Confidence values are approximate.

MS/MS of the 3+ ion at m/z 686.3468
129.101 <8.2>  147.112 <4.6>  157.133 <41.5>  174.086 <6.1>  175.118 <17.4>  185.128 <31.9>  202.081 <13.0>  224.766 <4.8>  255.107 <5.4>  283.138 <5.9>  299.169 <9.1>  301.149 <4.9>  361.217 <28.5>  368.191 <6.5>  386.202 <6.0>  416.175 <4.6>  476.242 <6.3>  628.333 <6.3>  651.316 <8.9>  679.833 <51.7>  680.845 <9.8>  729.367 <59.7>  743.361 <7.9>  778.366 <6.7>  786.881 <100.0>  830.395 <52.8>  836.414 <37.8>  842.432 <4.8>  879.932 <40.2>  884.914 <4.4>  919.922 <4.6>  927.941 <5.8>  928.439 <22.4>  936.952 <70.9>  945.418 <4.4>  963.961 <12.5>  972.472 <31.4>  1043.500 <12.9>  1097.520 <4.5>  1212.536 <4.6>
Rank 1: LANSVDVGSLRDPQEDSVR
Match confidence: near certain, 99%
Alternative assignments: -
Elemental formula: C84H141N27O33
Calculated monoisotopic mass: 2056.0185 Da
Precursor mass error: +0.0 ppm
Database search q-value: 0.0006
Order not shown by the fragments: S9-R11, P13-E15, S17-V18
Peak labels:
  157.133 a2
  174.086 int. NS-CO
  175.118 y1
  185.128 b2
  202.081 int. NS
  283.138 int. NSV-H2O
  299.169 b3
  301.149 int. NSV
  361.217 y3
  368.191 b4-H2O
  386.202 b4
  416.175 int. NSVD
  476.242 y4
  651.316 y11++
  679.833 y12++
  729.367 y13++
  778.366 y14-NH3++
  786.881 y14++
  830.395 y7
  836.414 y15++
  879.932 y16++
  927.941 y17-H2O++
  928.439 y17-NH3++
  936.952 y17++
  945.418 y8
  963.961 y18-NH3++
  972.472 y18++

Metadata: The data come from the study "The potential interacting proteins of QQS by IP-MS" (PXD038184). Organism(s): Arabidopsis thaliana. The sample: material: anthers; time: flower stage 12-15; extract: immunoprecipitate. Digestion of the proteins employed trypsin. These are HCD spectra acquired on LTQ.